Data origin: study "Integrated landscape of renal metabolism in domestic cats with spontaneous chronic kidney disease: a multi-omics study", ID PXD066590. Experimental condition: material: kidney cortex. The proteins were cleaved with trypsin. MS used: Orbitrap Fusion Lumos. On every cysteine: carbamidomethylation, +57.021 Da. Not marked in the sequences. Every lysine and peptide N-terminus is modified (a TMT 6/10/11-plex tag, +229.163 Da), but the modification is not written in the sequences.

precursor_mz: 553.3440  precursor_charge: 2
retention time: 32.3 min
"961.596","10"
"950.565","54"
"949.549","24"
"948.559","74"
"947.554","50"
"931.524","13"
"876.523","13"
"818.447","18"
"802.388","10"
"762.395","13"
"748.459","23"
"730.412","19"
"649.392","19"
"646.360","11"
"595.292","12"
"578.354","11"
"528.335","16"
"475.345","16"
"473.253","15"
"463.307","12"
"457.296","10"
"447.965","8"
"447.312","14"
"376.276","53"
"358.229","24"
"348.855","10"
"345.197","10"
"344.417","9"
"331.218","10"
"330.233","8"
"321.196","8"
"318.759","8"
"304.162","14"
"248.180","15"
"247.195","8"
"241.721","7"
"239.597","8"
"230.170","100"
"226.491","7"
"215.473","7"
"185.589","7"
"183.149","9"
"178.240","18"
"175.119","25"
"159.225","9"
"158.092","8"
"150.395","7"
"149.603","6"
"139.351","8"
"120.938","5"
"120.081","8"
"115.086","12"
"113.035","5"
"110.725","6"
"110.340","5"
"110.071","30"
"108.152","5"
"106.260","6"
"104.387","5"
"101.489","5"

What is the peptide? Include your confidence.
* GAVAMAK (confidence 99%)

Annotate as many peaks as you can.
376.276 → y1 +K
447.312 → y2 +A
578.354 → y3 +M
649.392 → y4 +A
748.459 → y5 +V
358.229 → b2 +GA
457.296 → b3 +V
528.335 → b4 +A
730.412 → b6 +MA
330.233 → a2
230.170 → whole tag

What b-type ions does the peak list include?
b2, b3, b4 and b6.

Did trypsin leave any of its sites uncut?
No.